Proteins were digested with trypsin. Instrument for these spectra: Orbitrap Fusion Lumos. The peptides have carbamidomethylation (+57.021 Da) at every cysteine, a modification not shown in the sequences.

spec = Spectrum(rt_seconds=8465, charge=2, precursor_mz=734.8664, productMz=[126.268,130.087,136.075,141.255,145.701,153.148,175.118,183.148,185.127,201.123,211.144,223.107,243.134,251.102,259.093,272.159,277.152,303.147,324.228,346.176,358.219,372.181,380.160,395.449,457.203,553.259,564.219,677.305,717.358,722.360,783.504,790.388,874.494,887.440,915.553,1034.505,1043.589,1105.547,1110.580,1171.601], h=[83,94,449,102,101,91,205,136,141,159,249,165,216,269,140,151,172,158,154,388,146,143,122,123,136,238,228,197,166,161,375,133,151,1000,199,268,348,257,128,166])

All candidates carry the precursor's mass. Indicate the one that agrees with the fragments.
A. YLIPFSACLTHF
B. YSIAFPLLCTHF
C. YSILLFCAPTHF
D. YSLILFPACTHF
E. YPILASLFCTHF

The answer is B. A count of matched b and y ions gives 3 for A, 8 for B, 3 for C, 4 for D and 2 for E.

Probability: 99%
Peak annotations:
303.147	y2 +HF
564.219	y4 +CT
677.305	y5 +L
790.388	y6 +L
887.440	y7 +P
1034.505	y8 +F
1105.547	y9 +A
251.102	b2 +YS
346.176	b3-H2O
223.107	a2
183.148	internal PL-CO
185.127	internal IA
201.123	internal SI
211.144	internal PL
272.159	internal SIA
324.228	internal PLL
722.360	internal PLLCTH
136.075	Imm-Y